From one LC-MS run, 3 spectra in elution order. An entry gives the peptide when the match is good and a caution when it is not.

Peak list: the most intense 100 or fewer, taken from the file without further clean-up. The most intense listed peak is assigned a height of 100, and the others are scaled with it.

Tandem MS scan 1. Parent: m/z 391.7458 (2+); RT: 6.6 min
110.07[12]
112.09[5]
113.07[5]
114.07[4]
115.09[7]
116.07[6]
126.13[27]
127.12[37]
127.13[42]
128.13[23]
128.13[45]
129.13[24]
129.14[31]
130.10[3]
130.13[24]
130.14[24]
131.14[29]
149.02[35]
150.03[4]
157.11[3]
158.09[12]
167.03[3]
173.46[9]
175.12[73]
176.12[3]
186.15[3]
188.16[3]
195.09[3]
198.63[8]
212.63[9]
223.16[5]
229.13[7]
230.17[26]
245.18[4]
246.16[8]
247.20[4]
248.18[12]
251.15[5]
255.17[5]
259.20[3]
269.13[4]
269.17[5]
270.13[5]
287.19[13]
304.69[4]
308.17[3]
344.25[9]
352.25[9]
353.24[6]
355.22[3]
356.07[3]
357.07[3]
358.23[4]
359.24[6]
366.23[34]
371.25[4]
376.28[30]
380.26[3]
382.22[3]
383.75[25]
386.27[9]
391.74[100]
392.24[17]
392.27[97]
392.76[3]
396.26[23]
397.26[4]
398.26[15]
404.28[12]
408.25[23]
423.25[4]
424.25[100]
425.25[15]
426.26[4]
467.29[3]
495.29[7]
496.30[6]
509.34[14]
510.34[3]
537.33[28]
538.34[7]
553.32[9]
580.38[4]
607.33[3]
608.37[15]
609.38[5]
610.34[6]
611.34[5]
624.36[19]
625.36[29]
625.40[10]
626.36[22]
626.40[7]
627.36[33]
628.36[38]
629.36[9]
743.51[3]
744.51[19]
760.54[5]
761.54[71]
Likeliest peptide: unknown

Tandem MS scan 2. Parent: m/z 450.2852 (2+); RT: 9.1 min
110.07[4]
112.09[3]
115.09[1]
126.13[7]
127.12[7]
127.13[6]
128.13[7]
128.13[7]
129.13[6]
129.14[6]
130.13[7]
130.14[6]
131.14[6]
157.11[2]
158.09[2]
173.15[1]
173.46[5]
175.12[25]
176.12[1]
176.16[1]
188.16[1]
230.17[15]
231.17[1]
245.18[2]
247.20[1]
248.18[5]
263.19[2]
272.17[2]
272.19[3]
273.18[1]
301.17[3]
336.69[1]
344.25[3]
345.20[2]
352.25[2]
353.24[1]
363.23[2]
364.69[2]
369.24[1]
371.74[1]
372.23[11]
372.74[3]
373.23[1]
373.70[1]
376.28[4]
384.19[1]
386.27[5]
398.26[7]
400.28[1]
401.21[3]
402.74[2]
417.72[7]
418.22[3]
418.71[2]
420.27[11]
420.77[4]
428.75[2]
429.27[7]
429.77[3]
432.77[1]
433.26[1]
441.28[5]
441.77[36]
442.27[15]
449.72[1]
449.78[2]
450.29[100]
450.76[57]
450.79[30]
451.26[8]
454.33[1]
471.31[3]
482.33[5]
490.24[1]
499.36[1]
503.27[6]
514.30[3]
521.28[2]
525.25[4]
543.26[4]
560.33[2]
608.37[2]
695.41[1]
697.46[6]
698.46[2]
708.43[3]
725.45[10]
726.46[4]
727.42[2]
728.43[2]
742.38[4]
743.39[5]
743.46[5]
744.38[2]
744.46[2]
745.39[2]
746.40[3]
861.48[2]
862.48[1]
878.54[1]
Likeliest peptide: no peptide assigned

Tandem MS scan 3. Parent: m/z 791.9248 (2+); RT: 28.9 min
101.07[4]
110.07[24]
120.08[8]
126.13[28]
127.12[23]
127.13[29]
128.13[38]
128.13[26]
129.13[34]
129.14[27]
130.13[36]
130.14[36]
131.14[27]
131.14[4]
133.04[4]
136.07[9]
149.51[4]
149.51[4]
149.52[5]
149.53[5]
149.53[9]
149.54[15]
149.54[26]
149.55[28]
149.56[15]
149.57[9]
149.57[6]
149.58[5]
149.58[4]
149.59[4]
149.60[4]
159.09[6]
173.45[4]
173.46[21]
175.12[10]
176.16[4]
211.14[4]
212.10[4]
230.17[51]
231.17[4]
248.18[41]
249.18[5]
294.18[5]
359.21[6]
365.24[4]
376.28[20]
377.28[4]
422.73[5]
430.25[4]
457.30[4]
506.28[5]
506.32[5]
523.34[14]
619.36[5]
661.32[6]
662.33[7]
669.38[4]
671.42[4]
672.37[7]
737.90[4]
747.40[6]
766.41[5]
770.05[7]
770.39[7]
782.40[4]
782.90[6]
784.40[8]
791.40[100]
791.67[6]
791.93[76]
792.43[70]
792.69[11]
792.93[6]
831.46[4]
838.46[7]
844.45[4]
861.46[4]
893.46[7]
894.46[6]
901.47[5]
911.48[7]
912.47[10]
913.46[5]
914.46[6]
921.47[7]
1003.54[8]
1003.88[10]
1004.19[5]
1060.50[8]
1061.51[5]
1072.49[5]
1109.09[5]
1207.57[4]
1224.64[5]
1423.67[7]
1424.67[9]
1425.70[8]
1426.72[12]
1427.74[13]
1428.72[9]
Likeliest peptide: no peptide assigned

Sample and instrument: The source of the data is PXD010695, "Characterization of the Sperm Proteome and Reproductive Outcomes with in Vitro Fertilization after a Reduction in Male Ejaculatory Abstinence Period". Source organism: Homo sapiens. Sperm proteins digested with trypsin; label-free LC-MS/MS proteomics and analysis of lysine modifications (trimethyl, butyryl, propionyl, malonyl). Conditions of this sample: material: sperm from semen; clinical group: normal. Digestion was done with trypsin. MS instrument: Orbitrap Fusion | fragmentation: HCD.